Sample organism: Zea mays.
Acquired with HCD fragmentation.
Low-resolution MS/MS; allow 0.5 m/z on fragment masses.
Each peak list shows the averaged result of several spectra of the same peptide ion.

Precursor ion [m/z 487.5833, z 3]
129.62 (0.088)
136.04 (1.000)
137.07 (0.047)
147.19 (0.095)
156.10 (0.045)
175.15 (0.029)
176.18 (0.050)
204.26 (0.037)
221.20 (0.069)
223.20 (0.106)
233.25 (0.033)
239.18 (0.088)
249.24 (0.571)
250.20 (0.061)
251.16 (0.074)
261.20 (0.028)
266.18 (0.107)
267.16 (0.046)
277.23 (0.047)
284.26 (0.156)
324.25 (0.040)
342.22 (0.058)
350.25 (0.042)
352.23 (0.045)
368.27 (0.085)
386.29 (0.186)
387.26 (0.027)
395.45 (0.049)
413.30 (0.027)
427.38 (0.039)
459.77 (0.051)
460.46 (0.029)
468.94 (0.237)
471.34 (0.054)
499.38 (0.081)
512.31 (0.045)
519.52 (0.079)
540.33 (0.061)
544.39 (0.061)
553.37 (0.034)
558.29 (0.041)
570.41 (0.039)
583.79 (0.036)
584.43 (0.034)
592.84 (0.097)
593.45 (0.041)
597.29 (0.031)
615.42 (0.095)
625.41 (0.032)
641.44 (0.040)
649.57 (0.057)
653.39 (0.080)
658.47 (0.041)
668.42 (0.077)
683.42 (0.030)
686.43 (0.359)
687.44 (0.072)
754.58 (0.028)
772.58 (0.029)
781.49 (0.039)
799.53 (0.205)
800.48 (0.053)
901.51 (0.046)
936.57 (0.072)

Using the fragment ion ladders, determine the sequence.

The precursor is at m/z 487.5833, its charge is 3+, and its neutral mass is 1459.728 Da.

The y series goes from the C-terminus, and its starting value is water plus a proton (19.018):
y1 147.19: +128.17 = K/Q
y2 284.26: +137.07 = H
y3 413.30: +129.04 = E
y4 544.39: +131.09 = M
y5 615.42: +71.03 = A
y6 686.43: +71.01 = A
y7 799.53: +113.10 = L/I
y8 936.57: +137.04 = H
From the final y ion to the whole peptide (MH+): 524.17 = unidentified residues

That gives (524.17 Da)HLAAMEH(K/Q); these steps do not settle the rest. L = Leu or Ile.

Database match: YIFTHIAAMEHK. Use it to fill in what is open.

YIFT weighs 524.263, for the gap of 524.17.
Calculated mass 1459.728 Da; observed 1459.728 Da.

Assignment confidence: 99%
Fragment assignments:
m/z 136.04: Imm-Y
m/z 147.19: y1
m/z 249.24: a2
m/z 266.18: y2-H2O
m/z 277.23: b2
m/z 284.26: y2
m/z 413.30: y3
m/z 468.94: y8++
m/z 519.52: y9++
m/z 544.39: y4
m/z 592.84: y10++
m/z 615.42: y5
m/z 668.42: y6-H2O
m/z 686.43: y6
m/z 687.44: y6 M+1
m/z 781.49: y7-H2O
m/z 799.53: y7
m/z 800.48: y7 M+1
m/z 936.57: y8